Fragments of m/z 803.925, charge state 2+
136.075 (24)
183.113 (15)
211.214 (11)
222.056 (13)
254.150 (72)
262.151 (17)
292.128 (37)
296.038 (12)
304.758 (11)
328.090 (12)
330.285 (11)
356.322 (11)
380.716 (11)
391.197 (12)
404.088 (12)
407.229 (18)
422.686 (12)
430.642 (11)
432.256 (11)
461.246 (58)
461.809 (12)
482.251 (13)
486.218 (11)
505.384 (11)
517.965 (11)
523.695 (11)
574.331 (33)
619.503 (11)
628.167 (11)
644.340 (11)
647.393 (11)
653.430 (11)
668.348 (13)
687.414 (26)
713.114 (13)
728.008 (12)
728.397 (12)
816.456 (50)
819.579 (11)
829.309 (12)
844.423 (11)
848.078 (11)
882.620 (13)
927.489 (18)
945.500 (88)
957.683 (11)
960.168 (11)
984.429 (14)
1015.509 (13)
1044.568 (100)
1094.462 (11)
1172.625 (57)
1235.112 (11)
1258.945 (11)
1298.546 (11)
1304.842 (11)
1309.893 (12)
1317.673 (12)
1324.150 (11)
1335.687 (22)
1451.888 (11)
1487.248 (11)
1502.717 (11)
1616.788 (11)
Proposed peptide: ASIYQVEELIQASR
Posterior probability: 0.99
Modified residues: none; Calculated monoisotopic mass: 1605.8362 Da; Matched intensity: 56%; Protein match: BRO1 domain-containing protein (CHLRE_01g004350v5, A0A2K3E4X9); Residues: 250-263; Order not fixed by the main ion series: A1-I3, Q11-A12, S13-R14
Fragment annotation:
1044.568  y9+
945.500  y8+
254.150  b3-H2O+
461.246  y4+
1172.625  y10+
816.456  y7+
292.128  internal-YQ
574.331  y5+
687.414  y6+
136.075  immonium Y
1335.687  y11+
927.489  y8-H2O+
262.151  y2+
1015.509  b9-H2O+
668.348  y11++
1317.673  y11-H2O+
391.197  internal-YQV
644.340  b6-H2O+
486.218  internal-QVEE

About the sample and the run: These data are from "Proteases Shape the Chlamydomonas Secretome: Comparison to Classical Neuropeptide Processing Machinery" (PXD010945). Source species: Chlamydomonas reinhardtii. Digestion protease: trypsin. The mass spectrometer used for acquisition was Orbitrap Fusion.